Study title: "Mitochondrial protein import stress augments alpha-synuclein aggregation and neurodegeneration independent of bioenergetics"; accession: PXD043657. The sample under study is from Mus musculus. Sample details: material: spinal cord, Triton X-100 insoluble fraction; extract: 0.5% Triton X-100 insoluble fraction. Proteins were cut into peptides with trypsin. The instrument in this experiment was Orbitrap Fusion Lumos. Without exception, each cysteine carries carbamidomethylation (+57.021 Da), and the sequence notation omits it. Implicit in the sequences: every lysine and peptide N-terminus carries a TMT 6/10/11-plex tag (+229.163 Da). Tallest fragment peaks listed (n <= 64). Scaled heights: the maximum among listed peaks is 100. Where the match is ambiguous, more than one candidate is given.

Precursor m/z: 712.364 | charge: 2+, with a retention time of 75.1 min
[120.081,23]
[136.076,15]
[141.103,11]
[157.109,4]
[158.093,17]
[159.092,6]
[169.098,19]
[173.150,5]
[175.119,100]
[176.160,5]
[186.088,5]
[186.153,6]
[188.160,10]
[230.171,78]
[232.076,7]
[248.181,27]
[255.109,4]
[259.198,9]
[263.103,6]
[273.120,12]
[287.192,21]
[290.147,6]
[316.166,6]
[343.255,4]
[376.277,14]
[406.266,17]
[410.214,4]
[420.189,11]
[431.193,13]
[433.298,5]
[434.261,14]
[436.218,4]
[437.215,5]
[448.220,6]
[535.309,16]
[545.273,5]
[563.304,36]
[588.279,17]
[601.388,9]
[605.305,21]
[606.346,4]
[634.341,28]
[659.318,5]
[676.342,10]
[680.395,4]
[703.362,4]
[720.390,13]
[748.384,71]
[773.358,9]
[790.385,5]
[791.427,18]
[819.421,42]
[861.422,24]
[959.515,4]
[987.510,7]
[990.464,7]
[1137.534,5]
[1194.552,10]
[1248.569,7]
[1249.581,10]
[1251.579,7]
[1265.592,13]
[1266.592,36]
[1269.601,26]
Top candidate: GFEANAPAFDR
Confidence: 99%
Not ruled out: n/a
Modifications: only the fixed ones | Monoisotopic mass: 1422.7095 Da | Intensity explained: 74% | Cleavages seen: 9 of 10 | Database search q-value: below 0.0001 | From protein: Synaptojanin-1 (Synj1, Q8CHC4) | Location: 274-284 | Residues whose order the peaks leave open: P7-A8
Peaks accounted for: 120.081 (immonium F) | 141.103 (int(AP-CO)) | 157.109 (y_1-H2O) | 158.093 (y_1-NH3) | 169.098 (int(AP)) | 175.119 (y_1) | 186.088 (int(AN)) | 230.171 (cleaved tag) | 259.198 (a_1) | 263.103 (int(FD)) | 273.120 (y_2-NH3) | 287.192 (b_1) | 290.147 (y_2) | 316.166 (int(PAF)) | 406.266 (a_2) | 420.189 (y_3-NH3) | 431.193 (int(PAFD)) | 434.261 (b_2) | 437.215 (y_3) | 535.309 (a_3) | 563.304 (b_3) | 588.279 (y_5-NH3) | 605.305 (y_5) | 606.346 (a_4) | 634.341 (b_4) | 659.318 (y_6-NH3) | 676.342 (y_6) | 703.362 (precursor-H2O^2) | 720.390 (a_5) | 748.384 (b_5) | 773.358 (y_7-NH3) | 790.385 (y_7) | 791.427 (a_6) | 819.421 (b_6) | 861.422 (y_8) | 959.515 (a_8) | 987.510 (b_8) | 990.464 (y_9) | 1137.534 (y_10)